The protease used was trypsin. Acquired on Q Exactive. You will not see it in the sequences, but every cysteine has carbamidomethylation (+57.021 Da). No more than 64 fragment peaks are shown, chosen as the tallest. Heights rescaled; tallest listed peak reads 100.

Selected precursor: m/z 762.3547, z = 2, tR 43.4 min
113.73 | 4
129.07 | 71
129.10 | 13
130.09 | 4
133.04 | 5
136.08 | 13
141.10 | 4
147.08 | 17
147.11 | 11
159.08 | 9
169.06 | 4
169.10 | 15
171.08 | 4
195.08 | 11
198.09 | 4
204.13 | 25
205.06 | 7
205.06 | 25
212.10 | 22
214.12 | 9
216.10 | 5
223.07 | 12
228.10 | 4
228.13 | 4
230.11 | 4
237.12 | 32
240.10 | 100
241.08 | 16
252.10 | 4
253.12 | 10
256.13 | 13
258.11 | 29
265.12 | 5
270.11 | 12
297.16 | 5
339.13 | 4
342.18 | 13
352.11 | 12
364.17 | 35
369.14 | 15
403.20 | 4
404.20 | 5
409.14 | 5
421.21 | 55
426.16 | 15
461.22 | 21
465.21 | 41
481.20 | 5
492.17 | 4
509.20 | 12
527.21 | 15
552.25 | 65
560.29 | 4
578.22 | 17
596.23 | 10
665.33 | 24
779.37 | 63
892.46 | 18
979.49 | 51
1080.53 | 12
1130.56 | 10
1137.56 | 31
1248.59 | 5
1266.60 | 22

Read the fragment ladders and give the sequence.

At charge 2+, a precursor m/z of 762.3547 gives a neutral mass of 1522.695 Da.

y ladder (C-terminus first), start = water + proton (19.018):
y1 147.11: +128.09 = K
y2 204.13: +57.02 = G
y3 364.17: +160.04 = C(+57.02)
y4 465.21: +101.04 = T
y5 552.25: +87.04 = S
y6 665.33: +113.08 = L/I
y7 779.37: +114.04 = N
y8 892.46: +113.09 = L/I
y9 979.49: +87.03 = S
y10 1080.53: +101.04 = T
y11 1137.56: +57.03 = G
y12 1266.60: +129.04 = E
From the final y ion to the full peptide (MH+): 257.10 = a gap that could be A + W, or C(+57.02) + P, or E + Q

From these steps alone: <gap 257.10>EGTSLNLSTCGK. Mass does not tell L from I, so L stands for either.

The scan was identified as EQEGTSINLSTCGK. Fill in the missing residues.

EQ accounts for the 257.10 gap (calc. 257.101).
Its calculated mass is 1522.693 Da, and the precursor gives 1522.695.

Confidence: 99%
Peak identities: 129.10 is y1-H2O, 130.09 is y1-NH3, 133.04 is Imm-C(cam), 147.11 is y1, 159.08 is internal GT, 204.13 is y2, 228.13 is internal IN, 230.11 is a2, 240.10 is b2-H2O, 241.08 is b2-NH3, 258.11 is b2, 364.17 is y3, 369.14 is b3-H2O, 426.16 is b4-H2O, 465.21 is y4, 527.21 is b5-H2O, 552.25 is y5, 665.33 is y6, 779.37 is y7, 892.46 is y8, 979.49 is y9, 1080.53 is y10, 1137.56 is y11, 1248.59 is y12-H2O, 1266.60 is y12